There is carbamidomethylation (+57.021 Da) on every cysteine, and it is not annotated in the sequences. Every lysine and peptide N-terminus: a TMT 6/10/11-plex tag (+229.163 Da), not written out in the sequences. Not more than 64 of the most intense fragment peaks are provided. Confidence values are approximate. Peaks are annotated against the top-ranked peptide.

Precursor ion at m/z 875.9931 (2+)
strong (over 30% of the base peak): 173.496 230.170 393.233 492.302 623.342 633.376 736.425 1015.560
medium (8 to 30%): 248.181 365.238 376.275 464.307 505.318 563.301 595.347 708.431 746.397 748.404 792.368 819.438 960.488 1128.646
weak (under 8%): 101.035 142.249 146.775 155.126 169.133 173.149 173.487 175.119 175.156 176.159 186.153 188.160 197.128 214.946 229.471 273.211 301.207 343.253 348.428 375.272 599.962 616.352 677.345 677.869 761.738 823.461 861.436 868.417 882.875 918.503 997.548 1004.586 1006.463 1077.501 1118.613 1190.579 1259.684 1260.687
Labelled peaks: 376.28: y1 +K; 505.32: y2 +E; 633.38: y3 +Q; 748.40: y4 +D; 819.44: y5 +A; 918.50: y6 +V; 1015.56: y7 +P; 1128.65: y8 +L; 1259.68: y9 +M; 393.23: b1 +Y; 492.30: b2 +V; 623.34: b3 +M; 736.43: b4 +L; 1118.61: b8; 616.35: y3-NH3; 997.55: y7-H2O; 365.24: a1; 464.31: a2; 595.35: a3; 708.43: a4; 169.13: internal PV-CO; 197.13: internal PV; 230.17: tag ion; 1260.69: y9 M+1
Peptide candidates:
1) YVMLPVADQEK, very high, 99%
Modifications: only the fixed ones
Calculated mass: 1749.9741 Da
Share of listed intensity explained: 74%
Bonds covered: 10 of 10
Order taken from the database: none
Probable second peptide in the scan: AFDNDVDALCNLR (2+, m/z 876.43): 175.12: y1; 563.30: b3; 677.35: b4; 746.40: y6; 792.37: b5; 960.49: y8; 1006.46: b7; 1077.50: b8

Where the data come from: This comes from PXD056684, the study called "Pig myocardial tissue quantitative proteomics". Sampled organism(s): Sus scrofa domesticus. The sample: strain: Large White; material: myocardial tissue. Digestion enzyme: trypsin. Instrument and fragmentation method: Orbitrap Fusion, HCD.